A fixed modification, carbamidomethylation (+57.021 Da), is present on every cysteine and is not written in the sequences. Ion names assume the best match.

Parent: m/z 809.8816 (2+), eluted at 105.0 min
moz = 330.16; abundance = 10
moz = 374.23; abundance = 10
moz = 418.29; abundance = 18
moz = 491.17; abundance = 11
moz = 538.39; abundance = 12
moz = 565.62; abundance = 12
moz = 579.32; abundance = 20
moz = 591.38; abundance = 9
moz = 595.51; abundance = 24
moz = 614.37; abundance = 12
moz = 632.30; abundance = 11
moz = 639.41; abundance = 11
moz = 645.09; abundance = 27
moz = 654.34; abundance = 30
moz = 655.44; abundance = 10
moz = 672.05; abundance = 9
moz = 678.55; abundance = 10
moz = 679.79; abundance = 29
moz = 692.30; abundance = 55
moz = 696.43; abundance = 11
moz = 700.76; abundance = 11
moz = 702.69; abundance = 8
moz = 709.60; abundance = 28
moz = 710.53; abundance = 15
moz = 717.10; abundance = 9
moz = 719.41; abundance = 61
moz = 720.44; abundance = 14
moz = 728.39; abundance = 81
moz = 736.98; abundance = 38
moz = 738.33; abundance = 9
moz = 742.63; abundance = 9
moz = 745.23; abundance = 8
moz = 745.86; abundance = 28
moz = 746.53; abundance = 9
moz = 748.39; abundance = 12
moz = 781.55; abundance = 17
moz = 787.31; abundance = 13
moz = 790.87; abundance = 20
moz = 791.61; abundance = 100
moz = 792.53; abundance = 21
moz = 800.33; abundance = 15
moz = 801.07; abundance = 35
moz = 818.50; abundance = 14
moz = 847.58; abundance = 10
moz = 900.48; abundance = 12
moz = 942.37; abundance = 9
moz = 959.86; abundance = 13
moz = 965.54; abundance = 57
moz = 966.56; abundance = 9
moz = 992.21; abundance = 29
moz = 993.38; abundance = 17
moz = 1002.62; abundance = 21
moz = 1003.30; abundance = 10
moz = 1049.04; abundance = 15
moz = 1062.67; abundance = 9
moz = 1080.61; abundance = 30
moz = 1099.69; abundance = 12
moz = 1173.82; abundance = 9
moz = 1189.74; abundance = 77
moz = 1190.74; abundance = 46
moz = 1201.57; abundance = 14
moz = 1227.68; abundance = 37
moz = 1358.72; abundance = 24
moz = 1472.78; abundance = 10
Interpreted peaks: 374.23 -> b3-H2O, 418.29 -> y3, 614.37 -> y5-H2O or y10²⁺, 632.30 -> y5, 654.34 -> b5, 655.44 -> b5 13C, 719.41 -> y6, 720.44 -> y6 13C, 728.39 -> y12²⁺, 736.98 -> b12²⁺, 801.07 -> parent-H2O²⁺, 818.50 -> y7, 900.48 -> b7, 965.54 -> y8, 966.56 -> y8 13C, 1080.61 -> y9, 1201.57 -> b10, 1227.68 -> y10, 1358.72 -> y11, 1472.78 -> b12
Sequences that fit:
1) YPMFDFVSVDRDK: very strong, 99%
Formula: C74H107N17O22S | Matched intensity: 38% | Cleavages seen: 10 of 12 | Protein match: Thioredoxin homolog (NWMN_1637, A0A0H3K931) | Taxon: Staphylococcus aureus

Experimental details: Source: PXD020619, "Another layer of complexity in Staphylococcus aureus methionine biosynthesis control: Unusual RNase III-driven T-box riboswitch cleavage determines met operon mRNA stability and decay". The sample was taken from Staphylococcus aureus subsp. aureus str. Newman. The digestion used trypsin. Note that fragmentation was by CID. Low-resolution MS/MS; allow 0.5 m/z on fragment masses.